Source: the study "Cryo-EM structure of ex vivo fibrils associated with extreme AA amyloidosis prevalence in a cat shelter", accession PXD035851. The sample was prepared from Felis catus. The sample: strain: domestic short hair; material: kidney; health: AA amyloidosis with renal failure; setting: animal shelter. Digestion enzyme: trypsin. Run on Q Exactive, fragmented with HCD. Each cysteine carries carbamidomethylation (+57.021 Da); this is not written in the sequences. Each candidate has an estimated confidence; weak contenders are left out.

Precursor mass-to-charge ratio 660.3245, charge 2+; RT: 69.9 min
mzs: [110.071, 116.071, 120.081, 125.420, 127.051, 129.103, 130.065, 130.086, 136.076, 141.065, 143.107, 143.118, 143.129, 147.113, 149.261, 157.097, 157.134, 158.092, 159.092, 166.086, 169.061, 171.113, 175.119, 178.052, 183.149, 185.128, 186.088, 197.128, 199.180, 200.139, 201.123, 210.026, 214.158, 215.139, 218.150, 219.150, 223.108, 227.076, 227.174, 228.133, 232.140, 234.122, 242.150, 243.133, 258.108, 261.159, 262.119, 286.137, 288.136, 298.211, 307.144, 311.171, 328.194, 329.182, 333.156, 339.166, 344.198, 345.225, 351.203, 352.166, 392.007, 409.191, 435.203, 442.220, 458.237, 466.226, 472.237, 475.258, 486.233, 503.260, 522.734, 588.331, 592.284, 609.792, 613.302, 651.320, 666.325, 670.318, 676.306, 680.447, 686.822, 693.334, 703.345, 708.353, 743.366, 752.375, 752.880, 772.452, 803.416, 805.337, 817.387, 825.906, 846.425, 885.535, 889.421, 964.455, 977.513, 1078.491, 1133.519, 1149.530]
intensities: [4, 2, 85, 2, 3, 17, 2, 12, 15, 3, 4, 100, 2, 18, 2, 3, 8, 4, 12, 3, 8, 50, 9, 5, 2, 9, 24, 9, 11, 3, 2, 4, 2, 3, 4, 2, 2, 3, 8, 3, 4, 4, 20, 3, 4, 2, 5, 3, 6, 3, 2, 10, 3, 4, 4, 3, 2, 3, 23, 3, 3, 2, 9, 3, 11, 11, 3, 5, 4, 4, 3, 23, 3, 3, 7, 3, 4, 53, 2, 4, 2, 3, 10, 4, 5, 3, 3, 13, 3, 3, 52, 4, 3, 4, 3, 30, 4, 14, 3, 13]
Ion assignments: 147.113 -> y1 +K; 351.203 -> y3 +GF; 466.226 -> y4 +D; 613.302 -> y5 +F; 670.318 -> y6 +G; 817.387 -> y7 +F; 409.191 -> y7++; 964.455 -> y8 +F; 1078.491 -> y9 +N; 1149.530 -> y10 +A; 171.113 -> b2 +GL; 242.150 -> b3 +A; 503.260 -> b5 +NF; 129.103 -> y1-H2O; 130.086 -> y1-NH3; 339.166 -> b4-NH3; 486.233 -> b5-NH3; 143.118 -> a2; 214.158 -> a3; 651.320 -> precursor-H2O++; 157.134 -> internal LA-CO; 158.092 -> internal AN-CO; 185.128 -> internal LA; 186.088 -> internal AN; 234.122 -> internal NF-CO; 262.119 -> internal NF; 333.156 -> internal ANF; 352.166 -> internal FFG; 120.081 -> immonium F
Top hit: GLANFFGFDGFK (prob. 99%)
Modifications: none; Chemical formula: C65H86N14O16; Calculated mass: 1318.6346 Da; Explained intensity: 64%; Cleavages seen: 9 of 11; Protein's organism: Felis catus